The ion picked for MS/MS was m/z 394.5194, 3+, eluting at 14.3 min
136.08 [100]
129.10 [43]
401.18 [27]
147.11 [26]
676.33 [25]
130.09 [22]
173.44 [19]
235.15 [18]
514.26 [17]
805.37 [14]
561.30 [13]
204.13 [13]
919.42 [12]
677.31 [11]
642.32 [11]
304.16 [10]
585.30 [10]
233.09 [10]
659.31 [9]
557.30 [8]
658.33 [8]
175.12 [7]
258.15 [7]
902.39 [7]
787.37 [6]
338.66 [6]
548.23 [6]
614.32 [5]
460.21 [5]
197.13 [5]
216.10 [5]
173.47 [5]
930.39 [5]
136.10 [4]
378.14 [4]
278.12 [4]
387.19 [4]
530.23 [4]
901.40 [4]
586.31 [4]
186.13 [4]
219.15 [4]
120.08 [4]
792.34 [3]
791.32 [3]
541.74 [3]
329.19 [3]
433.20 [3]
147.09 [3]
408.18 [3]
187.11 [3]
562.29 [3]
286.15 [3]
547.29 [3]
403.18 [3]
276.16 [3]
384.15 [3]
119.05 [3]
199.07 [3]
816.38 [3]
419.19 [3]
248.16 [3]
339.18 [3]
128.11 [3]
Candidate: VYNEN(+0.98)REEK, 99%
Calculated monoisotopic mass: 1180.5360 Da
Precursor mass error: +0.3 ppm
Intensity explained: 62%
Backbone bonds with an ion: 7 of 8
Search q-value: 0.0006
Protein match: 2-hydroxyglutaryl-CoA dehydratase D-component (hgdB, D5RC19)
Protein positions: 169-177
Taxon: Fusobacterium nucleatum
Neutral mass: 1180.536 Da
Order taken from the database: R6-E7
Identified fragments: {"y(1)": 147.11, "y(2)": 276.16, "y(4)": 561.30, "y(5)": 676.33, "y(5)++": 338.66, "y(6)": 805.37, "y(7)": 919.42, "y(7)++": 460.21, "y(8)++": 541.74, "y(1)-H2O": 129.10, "y(1)-NH3": 130.09, "y(2)-H2O": 258.15, "y(3)-H2O": 387.19, "y(5)-H2O": 658.33, "y(5)-NH3": 659.31, "y(6)-H2O": 787.37, "y(7)-H2O": 901.40, "y(7)-NH3": 902.39, "a(2)": 235.15, "internal-YN": 278.12, "internal-RE": 286.15, "internal-EN(+0.98)R": 401.18, "imm Y": 136.08}

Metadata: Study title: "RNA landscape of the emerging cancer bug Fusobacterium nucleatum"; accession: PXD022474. Organism of origin: Fusobacterium nucleatum subsp. nucleatum ATCC 23726. Sample conditions: strain: ATCC 23726. Proteolysis was carried out with trypsin. Data were collected with HCD fragmentation on Orbitrap Fusion.